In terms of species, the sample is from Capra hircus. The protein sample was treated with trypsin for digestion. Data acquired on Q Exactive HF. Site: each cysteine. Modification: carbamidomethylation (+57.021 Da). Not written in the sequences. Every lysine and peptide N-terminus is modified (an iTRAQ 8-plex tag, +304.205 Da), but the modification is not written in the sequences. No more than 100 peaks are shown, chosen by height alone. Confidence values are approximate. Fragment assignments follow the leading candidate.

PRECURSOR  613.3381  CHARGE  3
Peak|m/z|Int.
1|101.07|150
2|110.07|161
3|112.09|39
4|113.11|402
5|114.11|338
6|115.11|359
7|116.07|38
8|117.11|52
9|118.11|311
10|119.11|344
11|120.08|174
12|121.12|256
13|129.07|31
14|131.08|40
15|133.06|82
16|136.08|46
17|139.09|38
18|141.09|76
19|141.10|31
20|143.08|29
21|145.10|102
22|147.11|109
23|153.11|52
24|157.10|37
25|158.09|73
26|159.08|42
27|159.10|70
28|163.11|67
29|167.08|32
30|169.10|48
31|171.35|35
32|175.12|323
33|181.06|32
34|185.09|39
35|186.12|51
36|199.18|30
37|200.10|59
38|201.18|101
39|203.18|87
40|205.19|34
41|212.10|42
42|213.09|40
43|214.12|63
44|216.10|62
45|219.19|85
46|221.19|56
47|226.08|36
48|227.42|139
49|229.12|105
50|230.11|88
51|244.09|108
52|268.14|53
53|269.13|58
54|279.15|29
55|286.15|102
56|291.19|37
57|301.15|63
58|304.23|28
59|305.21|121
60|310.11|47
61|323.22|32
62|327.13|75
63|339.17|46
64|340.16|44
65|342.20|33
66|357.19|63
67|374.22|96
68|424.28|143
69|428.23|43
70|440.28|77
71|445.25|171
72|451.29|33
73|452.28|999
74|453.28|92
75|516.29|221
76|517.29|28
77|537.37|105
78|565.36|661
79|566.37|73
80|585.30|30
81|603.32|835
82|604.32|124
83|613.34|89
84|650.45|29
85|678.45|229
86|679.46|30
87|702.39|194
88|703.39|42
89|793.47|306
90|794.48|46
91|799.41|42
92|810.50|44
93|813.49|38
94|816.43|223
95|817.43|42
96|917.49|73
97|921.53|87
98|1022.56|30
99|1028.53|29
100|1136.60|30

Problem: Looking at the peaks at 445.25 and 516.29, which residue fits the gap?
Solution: A residue mass of 71.04, that of alanine (A), matches the observed gap of 71.04.

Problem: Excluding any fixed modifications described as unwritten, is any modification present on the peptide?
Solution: Modifications to report: none.

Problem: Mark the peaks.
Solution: 101.07 [Imm-Q], 112.09 [Imm-R-NH3], 113.11 [reporter], 114.11 [reporter], 115.11 [reporter], 117.11 [reporter], 118.11 [reporter], 119.11 [reporter], 121.12 [reporter], 131.08 [int SA-CO], 143.08 [int AA], 158.09 [y1-NH3+], 159.08 [int SA], 175.12 [y1+], 186.12 [int NV-CO], 200.10 [int AQ], 212.10 [int QT-H2O], 214.12 [int NV], 216.10 [int TN], 229.12 [int LD], 230.11 [int QT], 244.09 [int DQ], 286.15 [y2-NH3+], 301.15 [int NVS], 305.21 [intact tag], 342.20 [int ILD], 357.19 [y3-NH3+], 374.22 [y3+], 424.28 [a1+], 428.23 [y4-NH3+], 445.25 [y4+], 452.28 [b1+], 453.28 [b1+ isotope], 516.29 [y5+], 517.29 [y5+ isotope], 537.37 [a2+], 565.36 [b2+], 566.37 [b2+ isotope], 585.30 [y6-H2O+], 603.32 [y6+], 604.32 [y6+ isotope], 613.34 [parent+++], 650.45 [a3+], 678.45 [b3+], 679.46 [b3+ isotope], 702.39 [y7+], 703.39 [y7+ isotope], 793.47 [b4+], 799.41 [y8-NH3+], 816.43 [y8+], 817.43 [y8+ isotope], 917.49 [y9+], 921.53 [b5+], 1028.53 [y10-NH3+]

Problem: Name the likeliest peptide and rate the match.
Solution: FILDQTNVSAAAQR [0.99]